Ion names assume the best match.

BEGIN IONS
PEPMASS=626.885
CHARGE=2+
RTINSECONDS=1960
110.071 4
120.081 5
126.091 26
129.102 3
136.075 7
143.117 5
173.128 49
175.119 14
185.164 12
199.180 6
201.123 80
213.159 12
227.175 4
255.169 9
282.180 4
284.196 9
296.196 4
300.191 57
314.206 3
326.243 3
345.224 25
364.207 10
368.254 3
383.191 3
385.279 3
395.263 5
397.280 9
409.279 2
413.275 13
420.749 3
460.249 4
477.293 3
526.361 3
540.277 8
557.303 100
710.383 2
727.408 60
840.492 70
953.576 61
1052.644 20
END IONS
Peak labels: 175.12: y1 +R | 345.22: y3 +AV | 460.25: y4 +D | 557.30: y5 +P | 727.41: y6 +K[Acetyl] | 364.21: y6^2 | 840.49: y7 +L | 420.75: y7^2 | 953.58: y8 +L | 477.29: y8^2 | 1052.64: y9 +V | 201.12: b2 +SL | 300.19: b3 +V | 413.28: b4 +L | 526.36: b5 +L | 540.28: y5-17 | 710.38: y6-17 | 282.18: b3-18 | 395.26: b4-18 | 173.13: a2 | 385.28: a4 | 185.16: internal LV-28 | 199.18: internal LL-28 | 213.16: internal LV | 227.18: internal LL | 284.20: internal LK[Acetyl] | 326.24: internal LVL | 383.19: internal K[Acetyl]PD | 397.28: internal LLK[Acetyl] | 126.09: immonium K(ac)-17 | 143.12: immonium K(ac)
Proposed peptide: SLVLLK[Acetyl]PDAVR [99%]
Modifications: acetylation on K6
Calculated monoisotopic mass: 1251.7551 Da
Cleavages seen: 8 of 10
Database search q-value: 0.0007
Protein: Nucleoside diphosphate kinase (ndk, P50589)
Position in protein: 5-15
Protein's organism: Streptomyces coelicolor
Precursor neutral mass: 1251.755 Da
Order not shown by the fragments: S1-L2, A9-V10

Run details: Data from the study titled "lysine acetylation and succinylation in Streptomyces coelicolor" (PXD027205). The sample was obtained from Streptomyces coelicolor. Sample conditions: strain: M145; material: mycelium cells; medium: TSB with 50 mM glucose; time: log phase, 2 days. Digest: trypsin. The instrument was Q Exactive HF-X, and the fragmentation method was HCD.